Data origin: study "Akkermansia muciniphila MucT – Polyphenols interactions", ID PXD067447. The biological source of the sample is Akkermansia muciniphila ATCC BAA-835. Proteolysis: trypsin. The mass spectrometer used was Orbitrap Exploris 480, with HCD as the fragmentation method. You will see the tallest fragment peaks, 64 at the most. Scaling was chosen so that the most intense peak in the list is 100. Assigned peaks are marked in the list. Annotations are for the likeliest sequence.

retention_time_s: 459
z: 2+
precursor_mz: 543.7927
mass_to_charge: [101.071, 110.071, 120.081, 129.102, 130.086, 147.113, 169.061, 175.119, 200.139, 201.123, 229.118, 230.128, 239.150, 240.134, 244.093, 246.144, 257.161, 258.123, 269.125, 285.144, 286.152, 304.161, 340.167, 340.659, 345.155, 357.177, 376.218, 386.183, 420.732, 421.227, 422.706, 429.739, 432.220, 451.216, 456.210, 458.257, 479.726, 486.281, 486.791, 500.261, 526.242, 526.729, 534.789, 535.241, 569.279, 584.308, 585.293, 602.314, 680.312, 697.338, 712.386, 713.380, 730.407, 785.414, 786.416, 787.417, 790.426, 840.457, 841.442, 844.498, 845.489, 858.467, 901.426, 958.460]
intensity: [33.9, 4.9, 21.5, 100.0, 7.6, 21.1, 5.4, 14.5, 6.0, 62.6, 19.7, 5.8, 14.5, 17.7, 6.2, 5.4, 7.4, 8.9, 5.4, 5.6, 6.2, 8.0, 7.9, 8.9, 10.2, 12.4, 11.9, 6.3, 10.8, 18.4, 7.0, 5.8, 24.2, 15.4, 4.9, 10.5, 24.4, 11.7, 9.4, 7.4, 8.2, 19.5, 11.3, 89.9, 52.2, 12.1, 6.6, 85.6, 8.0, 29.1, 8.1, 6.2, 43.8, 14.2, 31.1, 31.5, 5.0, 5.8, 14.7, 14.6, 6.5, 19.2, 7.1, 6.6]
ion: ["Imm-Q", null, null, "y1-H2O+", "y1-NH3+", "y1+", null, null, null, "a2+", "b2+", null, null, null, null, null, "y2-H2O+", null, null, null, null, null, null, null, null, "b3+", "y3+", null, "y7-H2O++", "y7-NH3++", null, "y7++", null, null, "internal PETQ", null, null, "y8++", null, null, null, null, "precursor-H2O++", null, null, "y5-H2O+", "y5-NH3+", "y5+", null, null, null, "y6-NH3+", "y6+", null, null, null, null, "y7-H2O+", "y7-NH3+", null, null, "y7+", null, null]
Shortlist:
* DLQKPETQK (99%)
Modified residues: none; Calculated mass: 1085.5717 Da; Explained intensity: 47%; Backbone bonds with an ion: 6 of 8; Protein match: Thioredoxin domain-containing protein (Amuc_1635, B2UM11); Residues: 76-84; Measured neutral mass: 1085.571 Da
Probably mixed in: EGGFQHQER/2 at m/z 544.25, with 175.119 y1+, 244.093 b3+, 304.161 y2+, 432.220 y3+, 569.279 y4+, 697.338 y5+, 901.426 y7+